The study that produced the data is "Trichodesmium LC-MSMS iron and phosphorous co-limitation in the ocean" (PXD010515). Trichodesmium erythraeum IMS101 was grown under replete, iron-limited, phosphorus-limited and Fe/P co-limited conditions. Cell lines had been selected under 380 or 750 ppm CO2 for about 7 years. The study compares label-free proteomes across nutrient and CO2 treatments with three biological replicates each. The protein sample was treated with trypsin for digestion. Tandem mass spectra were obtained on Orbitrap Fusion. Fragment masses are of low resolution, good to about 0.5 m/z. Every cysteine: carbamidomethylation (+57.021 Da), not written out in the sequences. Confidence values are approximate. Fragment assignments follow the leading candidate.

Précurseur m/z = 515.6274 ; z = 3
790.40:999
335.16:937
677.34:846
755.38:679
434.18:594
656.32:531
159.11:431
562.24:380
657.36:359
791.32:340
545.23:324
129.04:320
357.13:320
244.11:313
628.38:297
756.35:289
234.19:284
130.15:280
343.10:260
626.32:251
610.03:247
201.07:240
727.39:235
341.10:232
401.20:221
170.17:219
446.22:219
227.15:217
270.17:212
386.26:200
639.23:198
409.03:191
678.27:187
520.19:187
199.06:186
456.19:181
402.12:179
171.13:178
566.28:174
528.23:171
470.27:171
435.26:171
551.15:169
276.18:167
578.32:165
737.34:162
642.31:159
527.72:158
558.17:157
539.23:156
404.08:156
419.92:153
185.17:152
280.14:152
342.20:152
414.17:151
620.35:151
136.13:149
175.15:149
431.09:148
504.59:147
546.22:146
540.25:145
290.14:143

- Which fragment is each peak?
  y2 +SK (234.19) | y3 +T (335.16) | y4 +V (434.18) | y5 +Q (562.24) | y6 +D (677.34) | y7 +I (790.40) | b3 +KVI (341.10) | b4 +E (470.27) | b6 +WV (755.38) | y1-H2O (129.04) | y5-NH3 (545.23) | b6-H2O (737.34) | a5 (628.38) | b5 or b11++ (656.32) | immonium W (159.11) | y4 13C (435.26) | y5-NH3 13C (546.22) | y6 13C (678.27) | b6 13C (756.35) | y7 13C (791.32)

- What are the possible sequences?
    KVIEWVIDQVTSK: 99%

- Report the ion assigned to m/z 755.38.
  m/z 755.38: b6, the first 6 residues (KVIEWV), charge 1+.

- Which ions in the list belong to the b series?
  b3, b4 and b6.